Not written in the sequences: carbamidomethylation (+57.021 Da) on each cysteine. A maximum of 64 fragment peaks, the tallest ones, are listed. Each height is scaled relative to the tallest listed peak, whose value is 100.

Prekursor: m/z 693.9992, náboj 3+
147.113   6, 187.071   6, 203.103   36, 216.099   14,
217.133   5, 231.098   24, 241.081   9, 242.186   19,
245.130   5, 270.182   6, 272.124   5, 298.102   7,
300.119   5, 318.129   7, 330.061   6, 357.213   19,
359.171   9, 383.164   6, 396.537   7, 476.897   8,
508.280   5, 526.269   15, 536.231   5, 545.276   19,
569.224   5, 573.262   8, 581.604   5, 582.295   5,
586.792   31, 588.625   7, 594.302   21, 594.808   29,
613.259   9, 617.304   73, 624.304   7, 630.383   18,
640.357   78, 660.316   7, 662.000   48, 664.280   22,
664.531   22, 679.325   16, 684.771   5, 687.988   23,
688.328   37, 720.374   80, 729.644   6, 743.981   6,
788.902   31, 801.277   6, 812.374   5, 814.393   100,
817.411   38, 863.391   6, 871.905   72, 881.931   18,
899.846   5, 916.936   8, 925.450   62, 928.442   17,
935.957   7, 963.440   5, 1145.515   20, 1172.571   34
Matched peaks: a_2 = 203.103, b_2 = 231.098, b_3-H2O = 300.119, b_3 = 318.129, y_16³⁺ = 617.304, y_11²⁺ = 640.357, y_17³⁺ = 660.316, precursor-NH3³⁺ = 688.328, y_12²⁺ = 720.374, y_13²⁺ = 788.902, b_7 = 801.277, y_14²⁺ = 817.411, y_15²⁺ = 881.931, y_16-NH3²⁺ = 916.936, y_16²⁺ = 925.450
Rank 1: TESEGHCPTHIAVLCRGR, probability 0.90
Mods: only the fixed ones

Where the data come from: The sample was sourced from Mus musculus. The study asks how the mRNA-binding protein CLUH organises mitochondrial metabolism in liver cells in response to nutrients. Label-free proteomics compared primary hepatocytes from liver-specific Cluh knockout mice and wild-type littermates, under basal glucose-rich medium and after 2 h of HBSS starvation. Sample details: material: primary hepatocytes; genotype: liver-specific Cluh knockout. Enzyme used for proteolysis: trypsin. Setup: Q Exactive, HCD.